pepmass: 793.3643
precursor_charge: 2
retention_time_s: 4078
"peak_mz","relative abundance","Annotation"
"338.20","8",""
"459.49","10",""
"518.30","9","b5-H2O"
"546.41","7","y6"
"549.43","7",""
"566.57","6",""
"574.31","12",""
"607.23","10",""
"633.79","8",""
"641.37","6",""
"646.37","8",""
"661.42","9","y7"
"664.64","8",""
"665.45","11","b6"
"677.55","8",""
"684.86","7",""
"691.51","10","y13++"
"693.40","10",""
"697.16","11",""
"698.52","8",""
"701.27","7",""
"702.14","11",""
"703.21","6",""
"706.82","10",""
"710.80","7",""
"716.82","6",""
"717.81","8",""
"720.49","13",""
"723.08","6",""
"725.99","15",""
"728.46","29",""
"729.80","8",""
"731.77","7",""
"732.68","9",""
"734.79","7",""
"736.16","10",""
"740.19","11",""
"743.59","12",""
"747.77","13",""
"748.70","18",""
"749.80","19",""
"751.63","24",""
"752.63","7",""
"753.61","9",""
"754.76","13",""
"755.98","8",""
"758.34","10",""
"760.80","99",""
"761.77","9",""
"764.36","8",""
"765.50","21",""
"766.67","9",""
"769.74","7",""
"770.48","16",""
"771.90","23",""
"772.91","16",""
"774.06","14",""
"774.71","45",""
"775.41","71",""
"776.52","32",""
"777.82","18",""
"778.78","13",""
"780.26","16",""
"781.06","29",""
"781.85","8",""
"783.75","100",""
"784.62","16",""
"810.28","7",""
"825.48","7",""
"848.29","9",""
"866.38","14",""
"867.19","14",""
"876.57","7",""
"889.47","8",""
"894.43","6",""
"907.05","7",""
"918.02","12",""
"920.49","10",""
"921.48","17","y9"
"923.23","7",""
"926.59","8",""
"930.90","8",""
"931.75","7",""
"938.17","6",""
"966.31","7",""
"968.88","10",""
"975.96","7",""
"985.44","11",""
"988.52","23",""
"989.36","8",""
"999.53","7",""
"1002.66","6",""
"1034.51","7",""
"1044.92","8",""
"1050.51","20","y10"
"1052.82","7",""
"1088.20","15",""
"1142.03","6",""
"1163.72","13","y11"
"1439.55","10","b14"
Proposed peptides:
* GFAFIEMEDDAAAAK (prob. 90%)
Molecular formula: C70H104N16O24S; Theoretical neutral mass: 1584.7130 Da; Precursor mass error: +0.7 ppm; Matched intensity: 8%; Bond coverage: 7 of 14; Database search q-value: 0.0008; Species: Bacteroides thetaiotaomicron; Neutral mass: 1584.714 Da; Residues whose order the peaks leave open: G1-F2, A3-F4, M7-E8, D10-A14

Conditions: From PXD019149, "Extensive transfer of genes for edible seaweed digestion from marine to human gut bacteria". Derived from Bacteroides thetaiotaomicron. Sample details: strain: 3731. The proteins had been digested by trypsin. The fragmentation method was CID, and the measurements were made on LTQ Orbitrap Classic. Fragment masses are of low resolution, good to about 0.5 m/z.